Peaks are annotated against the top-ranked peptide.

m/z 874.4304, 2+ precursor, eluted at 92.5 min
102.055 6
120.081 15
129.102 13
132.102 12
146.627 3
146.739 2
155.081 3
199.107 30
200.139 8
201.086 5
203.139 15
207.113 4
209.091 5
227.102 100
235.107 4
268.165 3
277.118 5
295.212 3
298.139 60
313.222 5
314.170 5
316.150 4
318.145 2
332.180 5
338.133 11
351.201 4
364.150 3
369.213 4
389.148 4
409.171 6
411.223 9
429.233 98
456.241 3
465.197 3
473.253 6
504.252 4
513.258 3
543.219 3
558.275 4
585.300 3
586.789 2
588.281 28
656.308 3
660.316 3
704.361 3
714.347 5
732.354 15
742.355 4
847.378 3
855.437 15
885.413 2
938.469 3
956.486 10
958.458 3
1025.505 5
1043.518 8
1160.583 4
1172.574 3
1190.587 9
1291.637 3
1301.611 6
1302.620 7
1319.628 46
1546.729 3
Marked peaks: 132.10 y1 | 203.14 y2 | 332.18 y3 | 429.23 y4 | 558.28 y5 | 1160.58 y11 | 200.14 b2 | 313.22 b3 | 473.25 b4 | 588.28 b5 | 742.36 b7 | 855.44 b8 | 956.49 b9 | 1043.52 b10 | 1190.59 b11 | 1319.63 b12 | 660.32 b12 2+ | 314.17 y3-H2O | 411.22 y4-H2O | 295.21 b3-H2O | 938.47 b9-H2O | 1025.51 b10-H2O | 513.26 b10-H2O 2+ | 1172.57 b11-H2O | 586.79 b11-H2O 2+ | 1301.61 b12-H2O | 1291.64 a12 | 155.08 PG internal | 199.11 EP-CO internal | 201.09 EA internal | 207.11 SF-CO internal | 209.09 EP-H2O internal | 227.10 EP internal | 235.11 SF internal | 268.17 PGL internal | 277.12 FE internal | 298.14 PEA internal | 364.15 SFE internal | 369.21 PGLT internal | 389.15 IC(cam)D internal | 456.24 PGLTS internal | 465.20 TSFE internal | 102.06 immonium E | 120.08 immonium F | 1302.62 b12-H2O isotope
Candidate: AKIC(cam)DPGLTSFEPEAL (prob. 99%)
Mods: carbamidomethylation on C4
Error: -2.1 ppm
Intensity explained: 86%
Bonds covered: 13 of 15
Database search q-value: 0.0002
Taxon: Homo sapiens
Precursor neutral mass: 1746.846 Da
Order taken from the database: A1-K2, P6-G7

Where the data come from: In terms of species, the sample is from Homo sapiens. Experimental condition: material: prefrontal cortex, sarkosyl-insoluble filament extract; clinical group: FTLD-TDP type C; extract: sarkosyl-insoluble, chymotrypsin digest; fraction: 2. The digest was prepared with chymotrypsin. Precursors were fragmented using HCD; instrument: Q Exactive Plus.